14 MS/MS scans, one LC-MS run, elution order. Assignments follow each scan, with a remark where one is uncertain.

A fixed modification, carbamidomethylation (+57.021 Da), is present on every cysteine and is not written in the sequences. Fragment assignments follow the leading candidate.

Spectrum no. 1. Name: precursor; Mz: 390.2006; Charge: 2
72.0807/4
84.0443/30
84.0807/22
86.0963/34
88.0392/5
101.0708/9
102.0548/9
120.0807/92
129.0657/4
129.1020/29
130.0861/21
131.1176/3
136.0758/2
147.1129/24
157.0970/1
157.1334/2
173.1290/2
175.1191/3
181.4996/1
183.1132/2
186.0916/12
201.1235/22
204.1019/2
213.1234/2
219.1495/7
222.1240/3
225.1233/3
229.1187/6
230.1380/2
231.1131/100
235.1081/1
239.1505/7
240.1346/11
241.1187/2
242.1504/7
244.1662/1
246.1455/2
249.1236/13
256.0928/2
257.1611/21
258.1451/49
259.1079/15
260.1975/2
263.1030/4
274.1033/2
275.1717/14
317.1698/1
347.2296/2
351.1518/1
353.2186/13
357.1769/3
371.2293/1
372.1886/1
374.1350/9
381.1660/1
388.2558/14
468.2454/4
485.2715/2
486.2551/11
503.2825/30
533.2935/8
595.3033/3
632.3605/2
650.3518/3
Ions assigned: none
Plausible peptides: no confident match
Neutral mass: 778.387 Da

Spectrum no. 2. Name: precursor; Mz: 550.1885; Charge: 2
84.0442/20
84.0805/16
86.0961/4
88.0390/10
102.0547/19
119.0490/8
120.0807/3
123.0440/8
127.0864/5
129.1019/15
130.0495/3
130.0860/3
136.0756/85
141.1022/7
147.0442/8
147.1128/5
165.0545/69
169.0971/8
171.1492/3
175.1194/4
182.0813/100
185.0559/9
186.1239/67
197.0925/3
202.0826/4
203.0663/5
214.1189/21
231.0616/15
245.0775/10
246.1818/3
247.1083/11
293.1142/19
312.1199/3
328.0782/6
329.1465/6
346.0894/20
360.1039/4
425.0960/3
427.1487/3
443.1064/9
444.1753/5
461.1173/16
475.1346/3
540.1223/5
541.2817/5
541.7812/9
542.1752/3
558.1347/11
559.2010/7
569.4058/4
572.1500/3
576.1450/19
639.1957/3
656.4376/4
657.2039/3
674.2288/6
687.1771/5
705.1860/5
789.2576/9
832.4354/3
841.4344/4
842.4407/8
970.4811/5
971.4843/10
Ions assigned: none
Plausible peptides: unknown
Neutral mass: 1098.362 Da

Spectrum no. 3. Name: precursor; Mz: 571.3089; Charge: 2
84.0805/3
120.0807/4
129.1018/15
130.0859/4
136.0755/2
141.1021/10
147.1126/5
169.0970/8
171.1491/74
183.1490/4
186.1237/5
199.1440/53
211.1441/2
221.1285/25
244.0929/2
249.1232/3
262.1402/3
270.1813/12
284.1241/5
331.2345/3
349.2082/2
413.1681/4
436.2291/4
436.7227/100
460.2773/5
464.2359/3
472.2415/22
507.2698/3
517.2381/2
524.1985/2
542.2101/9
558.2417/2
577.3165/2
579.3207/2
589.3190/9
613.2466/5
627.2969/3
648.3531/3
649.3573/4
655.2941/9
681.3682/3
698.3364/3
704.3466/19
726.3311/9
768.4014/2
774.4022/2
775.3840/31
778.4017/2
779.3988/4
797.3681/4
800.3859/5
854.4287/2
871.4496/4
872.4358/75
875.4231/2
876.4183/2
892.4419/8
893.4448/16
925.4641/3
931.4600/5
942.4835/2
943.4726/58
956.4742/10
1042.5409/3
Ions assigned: none
Plausible peptides: no reliable match
Neutral mass: 1140.603 Da
Several fragments fit a peptide of similar m/z: VVAPANEELAK, 2+, precursor 570.82. Ions: 147.11 y1, 199.14 b2, 270.18 b3, 331.23 y3, 460.28 y4, 589.32 y5, 774.40 y7, 871.45 y8, 942.48 y9

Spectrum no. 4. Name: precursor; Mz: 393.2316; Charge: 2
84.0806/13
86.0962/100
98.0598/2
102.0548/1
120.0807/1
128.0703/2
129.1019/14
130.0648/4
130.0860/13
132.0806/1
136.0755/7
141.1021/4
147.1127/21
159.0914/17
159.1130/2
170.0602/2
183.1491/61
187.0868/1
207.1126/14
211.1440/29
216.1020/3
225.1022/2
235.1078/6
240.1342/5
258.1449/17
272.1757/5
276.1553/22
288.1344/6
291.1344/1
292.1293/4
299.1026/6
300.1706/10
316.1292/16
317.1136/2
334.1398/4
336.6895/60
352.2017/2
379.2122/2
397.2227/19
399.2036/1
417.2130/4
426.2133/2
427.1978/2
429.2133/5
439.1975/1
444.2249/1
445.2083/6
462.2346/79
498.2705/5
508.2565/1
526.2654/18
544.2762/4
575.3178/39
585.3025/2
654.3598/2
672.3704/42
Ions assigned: none
Plausible peptides: none found
Neutral mass: 784.449 Da

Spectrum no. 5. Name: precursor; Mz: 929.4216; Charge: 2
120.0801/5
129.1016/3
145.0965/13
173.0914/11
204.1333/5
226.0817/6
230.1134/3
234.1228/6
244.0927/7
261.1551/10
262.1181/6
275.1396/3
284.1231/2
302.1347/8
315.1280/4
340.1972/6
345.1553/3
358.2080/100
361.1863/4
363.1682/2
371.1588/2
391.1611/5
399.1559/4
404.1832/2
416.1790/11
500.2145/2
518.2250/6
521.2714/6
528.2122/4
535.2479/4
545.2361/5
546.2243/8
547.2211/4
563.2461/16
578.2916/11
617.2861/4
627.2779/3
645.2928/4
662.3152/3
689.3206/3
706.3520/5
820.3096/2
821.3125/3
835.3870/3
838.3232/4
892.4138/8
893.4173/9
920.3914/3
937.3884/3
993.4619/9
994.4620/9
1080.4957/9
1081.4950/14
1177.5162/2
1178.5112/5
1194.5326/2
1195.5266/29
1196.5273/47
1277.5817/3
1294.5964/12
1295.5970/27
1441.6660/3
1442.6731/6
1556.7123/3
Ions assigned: none
Plausible peptides: none found
Neutral mass: 1856.829 Da

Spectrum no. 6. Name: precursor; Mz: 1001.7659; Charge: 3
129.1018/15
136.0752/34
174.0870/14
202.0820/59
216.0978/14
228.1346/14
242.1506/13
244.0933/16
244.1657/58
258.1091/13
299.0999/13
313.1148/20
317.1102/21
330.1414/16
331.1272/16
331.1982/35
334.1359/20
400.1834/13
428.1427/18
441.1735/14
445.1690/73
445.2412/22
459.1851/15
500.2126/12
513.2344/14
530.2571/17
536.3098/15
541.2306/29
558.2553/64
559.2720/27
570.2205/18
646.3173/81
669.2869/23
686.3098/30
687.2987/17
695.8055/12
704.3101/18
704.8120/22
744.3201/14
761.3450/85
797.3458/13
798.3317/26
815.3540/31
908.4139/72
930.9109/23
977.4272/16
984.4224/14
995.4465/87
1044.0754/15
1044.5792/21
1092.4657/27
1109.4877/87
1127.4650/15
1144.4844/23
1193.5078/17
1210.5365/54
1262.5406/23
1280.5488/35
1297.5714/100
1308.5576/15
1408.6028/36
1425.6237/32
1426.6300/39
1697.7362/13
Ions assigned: none
Plausible peptides: unknown
Neutral mass: 3002.276 Da

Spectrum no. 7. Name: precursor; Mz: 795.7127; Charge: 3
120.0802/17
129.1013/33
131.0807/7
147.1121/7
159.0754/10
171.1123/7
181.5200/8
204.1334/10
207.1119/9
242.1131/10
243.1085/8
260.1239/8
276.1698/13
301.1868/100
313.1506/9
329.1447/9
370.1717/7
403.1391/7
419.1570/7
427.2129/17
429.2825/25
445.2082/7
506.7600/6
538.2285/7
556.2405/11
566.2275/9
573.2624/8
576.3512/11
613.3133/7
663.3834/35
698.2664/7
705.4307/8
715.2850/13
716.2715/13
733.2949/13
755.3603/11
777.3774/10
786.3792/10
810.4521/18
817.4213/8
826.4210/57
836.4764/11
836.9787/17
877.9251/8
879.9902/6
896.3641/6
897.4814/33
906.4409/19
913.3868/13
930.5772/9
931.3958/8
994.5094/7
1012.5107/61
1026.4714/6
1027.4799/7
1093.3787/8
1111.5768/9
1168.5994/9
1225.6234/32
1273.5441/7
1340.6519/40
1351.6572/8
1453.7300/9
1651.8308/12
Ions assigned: none
Plausible peptides: unidentified
Neutral mass: 2384.116 Da

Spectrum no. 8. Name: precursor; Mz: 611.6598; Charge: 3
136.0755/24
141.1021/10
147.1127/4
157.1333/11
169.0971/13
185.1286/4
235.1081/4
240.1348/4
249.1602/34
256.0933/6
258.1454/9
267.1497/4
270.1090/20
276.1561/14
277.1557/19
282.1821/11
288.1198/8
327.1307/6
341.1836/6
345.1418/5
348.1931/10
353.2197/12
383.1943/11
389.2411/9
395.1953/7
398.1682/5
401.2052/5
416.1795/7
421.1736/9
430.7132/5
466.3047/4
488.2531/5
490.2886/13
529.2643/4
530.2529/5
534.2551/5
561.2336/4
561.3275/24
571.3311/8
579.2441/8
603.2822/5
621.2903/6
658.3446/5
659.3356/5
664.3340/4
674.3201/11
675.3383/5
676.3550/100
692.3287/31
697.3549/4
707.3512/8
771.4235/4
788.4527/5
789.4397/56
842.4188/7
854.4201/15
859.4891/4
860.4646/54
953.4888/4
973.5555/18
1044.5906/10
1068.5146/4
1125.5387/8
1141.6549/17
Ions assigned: none
Plausible peptides: not identified
Neutral mass: 1831.958 Da

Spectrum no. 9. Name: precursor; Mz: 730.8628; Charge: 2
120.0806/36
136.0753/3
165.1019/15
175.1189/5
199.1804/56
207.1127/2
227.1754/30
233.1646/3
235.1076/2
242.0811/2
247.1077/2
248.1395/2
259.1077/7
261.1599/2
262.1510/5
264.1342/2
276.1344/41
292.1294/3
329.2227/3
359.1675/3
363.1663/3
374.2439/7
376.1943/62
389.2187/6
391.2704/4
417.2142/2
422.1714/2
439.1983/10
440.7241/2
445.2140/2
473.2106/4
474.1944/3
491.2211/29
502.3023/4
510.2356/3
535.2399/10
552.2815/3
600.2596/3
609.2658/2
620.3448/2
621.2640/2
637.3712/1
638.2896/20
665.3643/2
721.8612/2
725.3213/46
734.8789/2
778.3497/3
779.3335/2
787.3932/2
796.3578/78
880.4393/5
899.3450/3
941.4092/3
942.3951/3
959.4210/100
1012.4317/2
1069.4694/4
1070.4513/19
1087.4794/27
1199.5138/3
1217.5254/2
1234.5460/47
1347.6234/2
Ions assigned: none
Plausible peptides: no confident match
Neutral mass: 1459.711 Da

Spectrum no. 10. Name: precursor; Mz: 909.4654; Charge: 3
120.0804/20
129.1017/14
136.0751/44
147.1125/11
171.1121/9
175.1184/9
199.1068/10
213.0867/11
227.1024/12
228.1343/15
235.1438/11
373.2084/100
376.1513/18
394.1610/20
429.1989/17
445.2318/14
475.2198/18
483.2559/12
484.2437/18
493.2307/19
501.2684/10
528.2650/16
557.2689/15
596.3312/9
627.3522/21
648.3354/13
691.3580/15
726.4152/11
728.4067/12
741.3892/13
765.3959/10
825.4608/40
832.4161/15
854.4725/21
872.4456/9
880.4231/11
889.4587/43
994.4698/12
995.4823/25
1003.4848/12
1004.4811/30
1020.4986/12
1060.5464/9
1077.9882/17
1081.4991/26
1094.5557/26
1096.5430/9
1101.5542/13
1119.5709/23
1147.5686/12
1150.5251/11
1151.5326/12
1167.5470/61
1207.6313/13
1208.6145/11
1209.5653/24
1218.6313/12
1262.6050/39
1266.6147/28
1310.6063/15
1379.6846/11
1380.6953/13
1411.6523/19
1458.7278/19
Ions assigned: none
Plausible peptides: unassigned
Neutral mass: 2725.374 Da
Several fragments fit a peptide of similar m/z: ETYVIDKNGVVQLVYNNQFQPEK, 3+, precursor 909.13. Ions: 147.11 y1, 373.21 y3, 394.16 b3, 493.23 b4, 501.27 y4, 648.34 y5, 1004.48 y8, 1020.50 b9, 1119.57 b10, 1167.55 y9, 1218.63 b11, 1266.61 y10

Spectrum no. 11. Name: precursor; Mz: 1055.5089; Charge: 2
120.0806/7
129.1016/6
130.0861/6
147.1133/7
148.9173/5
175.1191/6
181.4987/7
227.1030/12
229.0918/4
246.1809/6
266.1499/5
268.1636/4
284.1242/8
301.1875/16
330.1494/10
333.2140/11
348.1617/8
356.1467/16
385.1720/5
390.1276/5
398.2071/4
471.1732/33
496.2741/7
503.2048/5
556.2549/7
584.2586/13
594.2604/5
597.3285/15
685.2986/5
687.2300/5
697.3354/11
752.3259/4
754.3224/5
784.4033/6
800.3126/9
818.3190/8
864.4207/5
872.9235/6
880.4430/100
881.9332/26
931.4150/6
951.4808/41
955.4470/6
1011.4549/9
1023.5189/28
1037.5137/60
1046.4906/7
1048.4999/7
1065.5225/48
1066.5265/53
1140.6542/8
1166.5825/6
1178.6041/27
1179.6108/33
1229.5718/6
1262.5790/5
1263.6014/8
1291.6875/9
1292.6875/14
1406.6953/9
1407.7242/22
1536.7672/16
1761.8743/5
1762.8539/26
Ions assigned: none
Plausible peptides: unknown
Neutral mass: 2109.003 Da

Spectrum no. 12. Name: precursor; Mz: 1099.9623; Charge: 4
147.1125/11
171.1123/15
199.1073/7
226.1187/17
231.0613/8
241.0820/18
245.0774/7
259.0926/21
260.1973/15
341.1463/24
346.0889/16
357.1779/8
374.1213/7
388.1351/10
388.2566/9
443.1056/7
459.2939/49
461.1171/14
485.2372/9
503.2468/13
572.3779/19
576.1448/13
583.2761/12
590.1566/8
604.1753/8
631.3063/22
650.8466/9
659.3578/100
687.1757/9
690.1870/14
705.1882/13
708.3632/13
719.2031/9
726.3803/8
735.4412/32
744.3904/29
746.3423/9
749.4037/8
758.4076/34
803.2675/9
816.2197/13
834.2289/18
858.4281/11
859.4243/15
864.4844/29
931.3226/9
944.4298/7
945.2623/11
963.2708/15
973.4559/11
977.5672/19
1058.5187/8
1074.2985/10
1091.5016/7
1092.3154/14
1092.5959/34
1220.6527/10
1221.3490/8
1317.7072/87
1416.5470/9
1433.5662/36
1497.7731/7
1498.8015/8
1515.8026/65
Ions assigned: 147.11 y1 +K, 260.20 y2 +I, 388.26 y3 +Q, 459.29 y4 +A, 572.38 y5 +I, 735.44 y6 +Y, 864.48 y7 +E, 977.57 y8 +L, 1092.60 y9 +D, 1220.65 y10 +Q, 1317.71 y11 +P, 659.36 y11(2+), 1515.80 y13 +PT, 758.41 y13(2+), 503.25 b5, 631.31 b6 +Q, 744.39 b7 +L, 858.43 b8 +N, 973.46 b9 +D, 1433.57 b13, 650.85 y11-NH3(2+), 749.40 y13-H2O(2+), 357.18 b4-H2O, 485.24 b5-H2O, 726.38 b7-H2O, 1416.55 b13-NH3, 171.11 internal PT-CO, 199.11 internal PT, 226.12 internal PQ, 231.06 internal DD, 241.08 internal EE-H2O, 245.08 internal ED, 259.09 internal EE, 341.15 internal PQD, 346.09 internal DDD, 374.12 internal EED, 388.14 internal EEE, 461.12 internal DDDD, 583.28 internal PQDLE
Plausible peptides: {"VSSTQQLNDDDDDVEEDDDDDEEEEPTPQDLEYIAQIK": "90%"}
Formula: C179H270N44O85
Calculated monoisotopic mass: 4395.8158 Da
Cleavages seen: 18 of 37
Protein match: Ycf3-interacting protein 1 (KIW84_043333, A0A9D4XDN6)
Neutral mass: 4395.820 Da

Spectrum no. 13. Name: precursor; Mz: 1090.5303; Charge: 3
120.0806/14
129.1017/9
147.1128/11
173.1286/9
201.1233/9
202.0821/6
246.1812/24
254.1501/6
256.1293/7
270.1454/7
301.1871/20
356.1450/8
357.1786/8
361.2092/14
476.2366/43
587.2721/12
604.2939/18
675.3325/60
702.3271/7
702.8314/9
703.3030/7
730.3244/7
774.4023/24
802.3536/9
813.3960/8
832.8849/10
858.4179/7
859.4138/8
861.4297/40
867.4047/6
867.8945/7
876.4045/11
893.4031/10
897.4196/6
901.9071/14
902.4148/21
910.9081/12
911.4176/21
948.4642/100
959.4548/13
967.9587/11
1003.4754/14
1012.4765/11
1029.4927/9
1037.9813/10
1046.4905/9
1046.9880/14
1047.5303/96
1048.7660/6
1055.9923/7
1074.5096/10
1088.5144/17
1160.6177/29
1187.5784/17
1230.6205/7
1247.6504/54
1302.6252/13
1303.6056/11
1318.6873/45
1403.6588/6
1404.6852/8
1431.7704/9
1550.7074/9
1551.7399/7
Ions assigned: none
Plausible peptides: unidentified
Neutral mass: 3268.569 Da

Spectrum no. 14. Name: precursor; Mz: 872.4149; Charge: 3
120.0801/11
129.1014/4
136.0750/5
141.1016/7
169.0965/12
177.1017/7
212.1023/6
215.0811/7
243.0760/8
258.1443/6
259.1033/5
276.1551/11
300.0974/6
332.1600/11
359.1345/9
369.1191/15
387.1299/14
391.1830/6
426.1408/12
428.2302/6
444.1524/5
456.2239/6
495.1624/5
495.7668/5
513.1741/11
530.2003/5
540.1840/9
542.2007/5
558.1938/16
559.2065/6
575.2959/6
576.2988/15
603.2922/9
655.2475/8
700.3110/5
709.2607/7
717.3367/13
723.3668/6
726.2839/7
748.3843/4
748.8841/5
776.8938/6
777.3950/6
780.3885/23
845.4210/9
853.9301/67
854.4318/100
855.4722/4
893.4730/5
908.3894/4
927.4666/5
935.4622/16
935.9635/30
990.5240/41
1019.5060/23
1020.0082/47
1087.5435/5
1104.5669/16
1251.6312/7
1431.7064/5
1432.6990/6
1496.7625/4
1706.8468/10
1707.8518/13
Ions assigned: none
Plausible peptides: unassigned
Neutral mass: 2614.223 Da
Several fragments fit a peptide of similar m/z: GFGGSGNPAYPGGPFFNPLGFGKDEK, 3+, precursor 872.08. Ions: 276.16 y2, 391.18 y3, 576.30 y5, 723.37 y6, 780.39 y7, 893.47 y8, 908.39 b10, 990.52 y9, 1104.57 y10, 1251.63 y11, 1706.85 y16

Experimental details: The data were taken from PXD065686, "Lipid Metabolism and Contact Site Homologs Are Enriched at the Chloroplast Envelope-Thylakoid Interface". The sample was sourced from Lathyrus oleraceus. Sample details: material: chloroplast membrane fraction; extract: sucrose gradient membrane fraction, in-gel tryptic digest. The digestion used trypsin. MS instrument: Orbitrap Eclipse.